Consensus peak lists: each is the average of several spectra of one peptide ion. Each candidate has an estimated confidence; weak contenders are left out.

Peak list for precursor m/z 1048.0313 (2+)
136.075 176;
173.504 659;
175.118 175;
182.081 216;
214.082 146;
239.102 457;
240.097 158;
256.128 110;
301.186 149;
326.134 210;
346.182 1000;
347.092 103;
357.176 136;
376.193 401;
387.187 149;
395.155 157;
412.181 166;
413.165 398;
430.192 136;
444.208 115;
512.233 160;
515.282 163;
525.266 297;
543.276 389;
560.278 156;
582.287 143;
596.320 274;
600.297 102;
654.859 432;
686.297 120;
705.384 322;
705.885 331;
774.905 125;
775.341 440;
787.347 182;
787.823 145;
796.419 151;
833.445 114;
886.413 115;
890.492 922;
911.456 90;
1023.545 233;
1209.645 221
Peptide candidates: {"LSGEGVGPVNISVVTSSVSSGY": 0.99}
Modifications: none
Chemical formula: C90H147N23O34
Theoretical neutral mass: 2094.0481 Da
Matched intensity: 38%
Bonds covered: 14 of 21
Protein's organism: Homo sapiens
Residues whose order the peaks leave open: L1-E4, P8-V9, N10-I11, S12-V13
Peak assignments:
- 182.08: y1
- 239.10: y2
- 326.13: y3
- 413.17: y4
- 512.23: y5
- 686.30: y7
- 787.35: y8
- 886.41: y9
- 387.19: b4
- 444.21: b5
- 543.28: b6
- 600.30: b7
- 796.42: b9
- 1023.55: b11
- 1209.65: b13
- 395.16: y4-H2O
- 525.27: b6-H2O
- 582.29: b7-H2O
- 515.28: a6
- 136.08: immonium Y

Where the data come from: The sample comes from Homo sapiens. Peptides were fragmented with HCD.